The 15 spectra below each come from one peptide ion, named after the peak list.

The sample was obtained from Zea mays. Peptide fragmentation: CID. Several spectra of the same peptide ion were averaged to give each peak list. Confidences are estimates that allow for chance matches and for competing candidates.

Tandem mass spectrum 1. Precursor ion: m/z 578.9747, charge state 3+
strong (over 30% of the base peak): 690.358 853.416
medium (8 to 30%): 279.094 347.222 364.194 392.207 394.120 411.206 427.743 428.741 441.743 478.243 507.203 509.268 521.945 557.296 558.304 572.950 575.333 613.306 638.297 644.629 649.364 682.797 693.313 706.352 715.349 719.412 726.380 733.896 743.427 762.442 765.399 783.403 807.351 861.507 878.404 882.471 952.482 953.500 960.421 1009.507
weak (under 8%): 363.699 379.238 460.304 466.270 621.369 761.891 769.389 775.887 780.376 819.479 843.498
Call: KLHSM[+15.9949]LGVYDDILSK
P(correct): 99%
Modifications: oxidation on M5 | Molecular formula: C77H127N19O24S
Annotation: internal-YD at 279.094; y3 at 347.222; b6(2+) at 363.699; b3 at 379.238; b7(2+) at 392.207; internal-YDD at 394.120; b8(2+) at 441.743; y4 at 460.304; b4 at 466.270; internal-YDDI at 507.203; y5-NH3 at 558.304; parent-H2O(3+) at 572.950; y5 at 575.333; b5 at 613.306; b11(2+) at 638.297; y6 at 690.358; b7-CH4SO at 719.412; b6 at 726.380; b7-H2O at 765.399; b7 at 783.403; y7 at 853.416; b8 at 882.471; y8 at 952.482; y8 isotope at 953.500; y9 at 1009.507

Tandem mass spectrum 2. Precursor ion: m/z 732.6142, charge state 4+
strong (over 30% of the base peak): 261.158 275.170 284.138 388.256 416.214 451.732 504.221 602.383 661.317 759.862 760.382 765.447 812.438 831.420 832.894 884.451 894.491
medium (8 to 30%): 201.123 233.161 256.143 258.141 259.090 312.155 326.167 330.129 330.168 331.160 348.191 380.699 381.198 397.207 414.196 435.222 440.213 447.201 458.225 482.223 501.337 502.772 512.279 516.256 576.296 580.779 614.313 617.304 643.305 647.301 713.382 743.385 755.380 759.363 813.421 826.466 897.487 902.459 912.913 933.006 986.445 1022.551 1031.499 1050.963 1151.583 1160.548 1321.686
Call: IFSSPEVAAEEPWYGIEQEYTLLQK
P(correct): 99%
Modifications: none | Molecular formula: C136H199N29O43
Annotation: a2 at 233.161; internal-PW-CO at 256.143; y2-NH3 at 258.141; internal-EE at 259.090; b2 at 261.158; y2 at 275.170; internal-PW at 284.138; internal-PEV at 326.167; internal-AEE at 330.129; b3 at 348.191; y3 at 388.256; internal-PEVA at 397.207; b4 at 435.222; internal-PWY at 447.201; y4 at 501.337; y8-H2O(2+) at 502.772; internal-PWYG at 504.221; y9(2+) at 576.296; y5 at 602.383; internal-PWYGI at 617.304; b6-H2O at 643.305; b6 at 661.317; b7 at 760.382; y6 at 765.447; b8-H2O at 813.421; b8 at 831.420; y14(2+) at 884.451; y7 at 894.491; b9 at 902.459; y8 at 1022.551; b10 at 1031.499; y9 at 1151.583; b11 at 1160.548; y11 at 1321.686

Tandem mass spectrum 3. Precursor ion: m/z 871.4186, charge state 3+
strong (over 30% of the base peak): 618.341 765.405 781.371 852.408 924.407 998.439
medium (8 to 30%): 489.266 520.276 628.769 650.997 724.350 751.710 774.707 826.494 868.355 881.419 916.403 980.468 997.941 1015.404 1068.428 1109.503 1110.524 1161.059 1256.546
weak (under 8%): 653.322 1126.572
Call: ILYEVFPM[+15.9949]SFLM[+15.9949]EQAGGQSFTGK
P(correct): 90%
Modifications: oxidation on M8 and oxidation on M12 | Molecular formula: C119H178N26O36S2
Annotation: b5 at 618.341; y12(2+) at 628.769; y7 at 724.350; b6 at 765.405; y8 at 781.371; y9 at 852.408; y17(2+) at 924.407; y10 at 980.468; y18(2+) at 997.941; y18(2+) isotope at 998.439; y11 at 1109.503; y11 isotope at 1110.524; y12 at 1256.546

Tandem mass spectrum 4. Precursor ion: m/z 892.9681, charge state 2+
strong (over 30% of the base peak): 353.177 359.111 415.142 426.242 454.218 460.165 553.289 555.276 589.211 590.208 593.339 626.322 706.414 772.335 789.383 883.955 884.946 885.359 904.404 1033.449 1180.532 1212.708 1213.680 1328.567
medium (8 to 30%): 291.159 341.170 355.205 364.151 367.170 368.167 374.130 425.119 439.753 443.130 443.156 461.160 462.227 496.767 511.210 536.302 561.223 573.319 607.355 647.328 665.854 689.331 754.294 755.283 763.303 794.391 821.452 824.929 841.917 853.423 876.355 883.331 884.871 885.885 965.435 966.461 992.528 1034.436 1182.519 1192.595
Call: HTQLLINGNFVDAASGK
P(correct): 90%
Modifications: none | Molecular formula: C78H125N23O25
Annotation: y3 at 291.159; b3 at 367.170; b4-H2O at 462.227; b5 at 593.339; y7 at 647.328; b6 at 706.414; y8 at 794.391; parent-H2O(2+) at 883.955; y10 at 965.435; y12 at 1192.595

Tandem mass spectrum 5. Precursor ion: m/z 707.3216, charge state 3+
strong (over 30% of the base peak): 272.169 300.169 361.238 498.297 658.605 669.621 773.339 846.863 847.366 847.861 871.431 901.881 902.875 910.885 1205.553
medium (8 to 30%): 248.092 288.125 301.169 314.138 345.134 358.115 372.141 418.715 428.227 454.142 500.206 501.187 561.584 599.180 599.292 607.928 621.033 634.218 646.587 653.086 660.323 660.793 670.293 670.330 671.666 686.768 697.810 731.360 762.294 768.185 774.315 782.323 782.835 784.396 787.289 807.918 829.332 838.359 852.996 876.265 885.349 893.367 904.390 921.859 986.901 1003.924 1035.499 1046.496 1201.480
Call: IWQENEN[+0.9840]GNYNC[+57.0215]VHTLK
P(correct): 90%
Alternatives: IWQEN[+0.9840]ENGNYNC[+57.0215]VHTLK 5%
Modifications: deamidation on N7 and carbamidomethylation on C12 | Molecular formula: C91H134N26O31S
Annotation under the best match: a2 at 272.169; b2 at 300.169; y3 at 361.238; internal-QEN at 372.141; b3 at 428.227; y4 at 498.297; internal-QENE at 501.187; y11(2+) at 660.793; y16(3+) at 669.621; y13-H2O(2+) at 773.339; y13(2+) at 782.323; y13(2+) isotope at 782.835; y14-NH3(2+) at 838.359; y14(2+) at 846.863; y14(2+) isotope at 847.366; y14(2+) 2nd isotope at 847.861; y7 at 871.431; y15-H2O(2+) at 901.881; y15(2+) at 910.885; b15-H2O(2+) at 921.859; y16(2+) at 1003.924; y10 at 1205.553

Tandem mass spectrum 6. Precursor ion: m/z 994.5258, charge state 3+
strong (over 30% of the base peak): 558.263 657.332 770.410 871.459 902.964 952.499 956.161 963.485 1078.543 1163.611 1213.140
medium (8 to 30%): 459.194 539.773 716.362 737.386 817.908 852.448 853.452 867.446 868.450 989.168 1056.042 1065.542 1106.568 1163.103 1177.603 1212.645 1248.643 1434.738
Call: LGC[+57.0215]QVVLTPELHGMVVAVPEPKPWDIP
P(correct): 90%
Modifications: carbamidomethylation on C3 | Molecular formula: C137H217N33O37S2
Annotation: b4 at 459.194; y9(2+) at 539.773; b5 at 558.263; b6 at 657.332; y6-H2O at 737.386; b7 at 770.410; b15(2+) at 817.908; y7 at 852.448; b8-H2O at 853.452; b16(2+) at 867.446; b8 at 871.459; b17(2+) at 902.964; b18(2+) at 952.499; y8-H2O at 963.485; y19(2+) at 1056.042; b20(2+) at 1065.542; y9 at 1078.543; y20(2+) at 1106.568; y21(2+) at 1163.103; y21(2+) isotope at 1163.611; y10 at 1177.603; y22(2+) at 1212.645; y22(2+) isotope at 1213.140; y11 at 1248.643; y26(2+) at 1434.738

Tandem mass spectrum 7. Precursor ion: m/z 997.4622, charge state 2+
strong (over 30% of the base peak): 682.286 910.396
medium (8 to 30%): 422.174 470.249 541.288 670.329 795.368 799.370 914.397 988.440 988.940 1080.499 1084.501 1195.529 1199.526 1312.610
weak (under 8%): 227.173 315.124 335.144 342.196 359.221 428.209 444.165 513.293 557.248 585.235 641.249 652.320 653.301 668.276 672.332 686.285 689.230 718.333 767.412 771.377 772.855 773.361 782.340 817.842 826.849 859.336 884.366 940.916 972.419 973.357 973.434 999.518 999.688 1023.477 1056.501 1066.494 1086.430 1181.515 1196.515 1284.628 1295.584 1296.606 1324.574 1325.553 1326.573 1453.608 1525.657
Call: ILDQAEEDGIDLPYSC[+57.0215]R
P(correct): 99%
Modifications: carbamidomethylation on C16 | Molecular formula: C84H132N22O32S | Organism: Zea mays
Annotation: b2 at 227.173; internal-DQA at 315.124; y2 at 335.144; b3 at 342.196; y3 at 422.174; internal-LDQA at 428.209; internal-DQAE at 444.165; b4 at 470.249; a5 at 513.293; b5 at 541.288; y4 at 585.235; b6-H2O at 652.320; b6-NH3 at 653.301; b6 at 670.329; y5 at 682.286; a7 at 771.377; b7-NH3 at 782.340; y6 at 795.368; b7 at 799.370; y14-H2O(2+) at 817.842; y14(2+) at 826.849; y15(2+) at 884.366; y7 at 910.396; b8 at 914.397; y16(2+) at 940.916; parent-H2O(2+) at 988.440; parent-NH3(2+) at 988.940; y8 at 1023.477; a10 at 1056.501; b10-H2O at 1066.494; y9 at 1080.499; b10 at 1084.501; b11-H2O at 1181.515; y10 at 1195.529; y10 isotope at 1196.515; b11 at 1199.526; a12 at 1284.628; b12-NH3 at 1295.584; b12-NH3 isotope at 1296.606; b12 at 1312.610; y11 at 1324.574; y12 at 1453.608

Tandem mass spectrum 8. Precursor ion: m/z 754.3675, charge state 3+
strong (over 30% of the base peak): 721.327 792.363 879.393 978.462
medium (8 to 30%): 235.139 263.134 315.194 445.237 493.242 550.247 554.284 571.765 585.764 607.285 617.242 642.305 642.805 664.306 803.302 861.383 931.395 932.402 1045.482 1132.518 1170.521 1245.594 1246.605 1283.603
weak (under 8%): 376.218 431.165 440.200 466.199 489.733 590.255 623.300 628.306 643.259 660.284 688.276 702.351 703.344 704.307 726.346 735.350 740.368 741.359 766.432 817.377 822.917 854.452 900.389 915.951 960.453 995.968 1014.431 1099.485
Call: GVNC[+57.0215]WADKPAAIVSAGGNFGGGR
P(correct): 99%
Modifications: carbamidomethylation on C4 | Molecular formula: C97H149N31O30S
Annotation: b4 at 431.165; y10(2+) at 440.200; b8(2+) at 466.199; y11(2+) at 489.733; y5 at 493.242; b10(2+) at 550.247; b11(2+) at 585.764; y6-NH3 at 590.255; y6 at 607.285; b5 at 617.242; b12(2+) at 642.305; b12(2+) isotope at 642.805; a6 at 660.284; y7 at 664.306; b6 at 688.276; y8-NH3 at 704.307; y8 at 721.327; b14-H2O(2+) at 726.346; b14(2+) at 735.350; y9 at 792.363; b7 at 803.302; y18(2+) at 822.917; y10-H2O at 861.383; y10 at 879.393; y19(2+) at 915.951; b8 at 931.395; y11-H2O at 960.453; y11 at 978.462; y20(2+) at 995.968; b10 at 1099.485; b11 at 1170.521; b12 at 1283.603

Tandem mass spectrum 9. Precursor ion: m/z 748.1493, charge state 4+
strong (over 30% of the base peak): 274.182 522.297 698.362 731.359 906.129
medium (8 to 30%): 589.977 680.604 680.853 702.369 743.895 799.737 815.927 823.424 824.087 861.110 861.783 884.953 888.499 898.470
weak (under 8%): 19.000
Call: LASHLAASFPNLHGLLHAALSHPSSADVR
P(correct): 90%
Modifications: none | Molecular formula: C133H209N41O38
Annotation: y2 at 274.182; b5 at 522.297; y17(3+) at 589.977; y7 at 731.359; parent-NH3(4+) at 743.895; y23(3+) at 799.737; y16(2+) at 815.927; y24(3+) at 823.424; y25(3+) at 861.110; b9 at 898.470; b27(3+) at 906.129

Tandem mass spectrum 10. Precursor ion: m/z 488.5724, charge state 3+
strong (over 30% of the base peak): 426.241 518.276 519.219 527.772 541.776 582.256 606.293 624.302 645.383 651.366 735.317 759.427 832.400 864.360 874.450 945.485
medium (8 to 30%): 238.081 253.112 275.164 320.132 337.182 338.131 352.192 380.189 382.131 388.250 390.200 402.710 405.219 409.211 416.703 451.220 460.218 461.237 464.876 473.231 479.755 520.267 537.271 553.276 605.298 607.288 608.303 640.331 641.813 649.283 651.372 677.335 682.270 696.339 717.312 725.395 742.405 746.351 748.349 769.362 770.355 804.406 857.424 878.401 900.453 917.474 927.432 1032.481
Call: HIASQSAHLHEAY
P(correct): 99%
Modifications: none | Molecular formula: C64H94N20O20
Annotation: y2 at 253.112; internal-LHE at 380.189; b4 at 409.211; b8(2+) at 416.703; internal-LHEA at 451.220; b9(2+) at 473.231; y4 at 519.219; b5 at 537.271; b10(2+) at 541.776; b11(2+) at 606.293; y11(2+) at 607.288; b6 at 624.302; b12(2+) at 641.813; b7-H2O at 677.335; y6 at 769.362; y6 isotope at 770.355; a8 at 804.406; b8 at 832.400; y8 at 927.432; b9 at 945.485

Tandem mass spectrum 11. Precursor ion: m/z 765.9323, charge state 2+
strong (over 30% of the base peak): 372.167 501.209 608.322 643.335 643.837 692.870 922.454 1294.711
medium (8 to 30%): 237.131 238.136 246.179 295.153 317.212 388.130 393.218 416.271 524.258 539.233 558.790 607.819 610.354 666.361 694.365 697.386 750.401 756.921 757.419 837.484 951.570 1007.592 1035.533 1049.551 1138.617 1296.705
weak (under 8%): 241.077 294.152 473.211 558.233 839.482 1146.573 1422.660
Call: HVGVMGLGGLGHVAVK
P(correct): 99%
Modifications: none | Molecular formula: C68H115N21O17S
Annotation: b2 at 237.131; y2 at 246.179; b3 at 294.152; y3 at 317.212; b4 at 393.218; b5 at 524.258; b13(2+) at 607.819; y6 at 610.354; b14(2+) at 643.335; b14(2+) isotope at 643.837; a7 at 666.361; b15(2+) at 692.870; b7 at 694.365; y15(2+) at 697.386; parent-H2O(2+) at 756.921; parent-NH3(2+) at 757.419; y9 at 837.484; y11 at 1007.592; y12 at 1138.617; y14 at 1294.711

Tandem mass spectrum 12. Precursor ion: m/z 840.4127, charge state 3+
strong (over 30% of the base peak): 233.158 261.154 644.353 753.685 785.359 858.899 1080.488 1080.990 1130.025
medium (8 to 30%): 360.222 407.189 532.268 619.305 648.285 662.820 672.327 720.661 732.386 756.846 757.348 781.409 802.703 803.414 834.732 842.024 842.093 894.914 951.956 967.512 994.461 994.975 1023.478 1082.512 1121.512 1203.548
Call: IFVN[+0.9840]GSLAFGGMGGGADSVHPADTLK
P(correct): 99%
Modifications: deamidation on N4 | Molecular formula: C111H171N29O36S
Annotation: a2 at 233.158; b2 at 261.154; b3 at 360.222; b5 at 532.268; b6 at 619.305; y6 at 644.353; y14(2+) at 662.820; y23(3+) at 720.661; b7 at 732.386; y24(3+) at 753.685; y16(2+) at 756.846; y16(2+) isotope at 757.348; y7 at 781.409; y17(2+) at 785.359; y25(3+) at 802.703; b8 at 803.414; parent-NH3(3+) at 834.732; y18(2+) at 858.899; y9 at 967.512; y21(2+) at 994.461; y21(2+) isotope at 994.975; y23(2+) at 1080.488; y23(2+) isotope at 1080.990; y10 at 1082.512; b24-H2O(2+) at 1121.512; y24(2+) at 1130.025; y25(2+) at 1203.548

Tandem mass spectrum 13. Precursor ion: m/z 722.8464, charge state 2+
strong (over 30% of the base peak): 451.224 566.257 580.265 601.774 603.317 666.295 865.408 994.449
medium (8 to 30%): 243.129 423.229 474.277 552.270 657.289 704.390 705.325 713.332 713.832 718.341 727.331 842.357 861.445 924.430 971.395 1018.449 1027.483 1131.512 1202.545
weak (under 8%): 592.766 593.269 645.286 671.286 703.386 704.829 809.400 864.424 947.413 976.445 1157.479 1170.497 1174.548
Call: LEAHEFDEWIR
P(correct): 99%
Modifications: none | Molecular formula: C66H93N17O20
Annotation: b2 at 243.129; a4 at 423.229; b4 at 451.224; y3 at 474.277; a5 at 552.270; y8(2+) at 566.257; b5 at 580.265; y9-H2O(2+) at 592.766; y9-H2O(2+) isotope at 593.269; y9(2+) at 601.774; y4 at 603.317; y10-H2O(2+) at 657.289; y10(2+) at 666.295; parent-H2O(2+) at 713.832; y5 at 718.341; b6 at 727.331; b7 at 842.357; y6 at 865.408; b8 at 971.395; y7-H2O at 976.445; y7 at 994.449; y8 at 1131.512; b9 at 1157.479; y9 at 1202.545

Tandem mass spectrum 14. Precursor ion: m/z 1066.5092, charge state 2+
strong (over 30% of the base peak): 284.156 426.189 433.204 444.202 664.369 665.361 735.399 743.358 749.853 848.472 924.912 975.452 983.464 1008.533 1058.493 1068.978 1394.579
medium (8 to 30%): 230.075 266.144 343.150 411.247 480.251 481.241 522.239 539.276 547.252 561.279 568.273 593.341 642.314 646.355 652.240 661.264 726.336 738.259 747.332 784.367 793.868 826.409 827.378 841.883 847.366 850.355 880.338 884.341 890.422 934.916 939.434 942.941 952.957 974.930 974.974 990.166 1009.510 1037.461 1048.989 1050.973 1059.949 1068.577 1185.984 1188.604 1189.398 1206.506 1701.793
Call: HGSVVLAAIC[+57.0215]SSTNTSNPSVM
P(correct): 99%
Modifications: carbamidomethylation on C10 | Molecular formula: C87H146N26O32S2
Annotation: internal-PSV-H2O at 266.144; internal-PSV at 284.156; y4 at 433.204; b5 at 480.251; b11-H2O(2+) at 539.276; y5 at 547.252; b6 at 593.341; b13(2+) at 642.314; b7-H2O at 646.355; b7 at 664.369; b8 at 735.399; b15(2+) at 749.853; b16-H2O(2+) at 784.367; b17-NH3(2+) at 841.883; b9 at 848.472; b18-NH3(2+) at 890.422; b20-NH3(2+) at 983.464; b10 at 1008.533; y10 at 1037.461

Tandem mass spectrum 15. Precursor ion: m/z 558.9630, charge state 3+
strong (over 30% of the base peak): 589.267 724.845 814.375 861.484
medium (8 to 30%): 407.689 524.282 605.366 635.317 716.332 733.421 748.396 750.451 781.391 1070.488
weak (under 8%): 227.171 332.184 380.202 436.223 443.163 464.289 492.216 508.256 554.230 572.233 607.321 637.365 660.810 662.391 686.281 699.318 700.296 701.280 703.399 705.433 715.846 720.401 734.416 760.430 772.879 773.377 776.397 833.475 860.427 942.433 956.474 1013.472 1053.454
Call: IIGAHLGAQPQPC[+57.0215]ANK
P(correct): 99%
Modifications: carbamidomethylation on C13 | Molecular formula: C72H119N23O21S
Annotation: b2 at 227.171; y3 at 332.184; y7(2+) at 407.689; internal-PC[+57.0215]AN at 443.163; y4 at 492.216; internal-PQPC[+57.0215]A at 554.230; y5-NH3 at 572.233; y5 at 589.267; b6 at 605.366; y12(2+) at 660.810; b7 at 662.391; y6-NH3 at 700.296; a8 at 705.433; y14-NH3(2+) at 716.332; y14(2+) at 724.845; b8 at 733.421; b8 isotope at 734.416; y15-NH3(2+) at 772.879; y15-NH3(2+) isotope at 773.377; y15(2+) at 781.391; y7 at 814.375; a9 at 833.475; b9 at 861.484; y8 at 942.433; y9 at 1013.472; y10-NH3 at 1053.454; y10 at 1070.488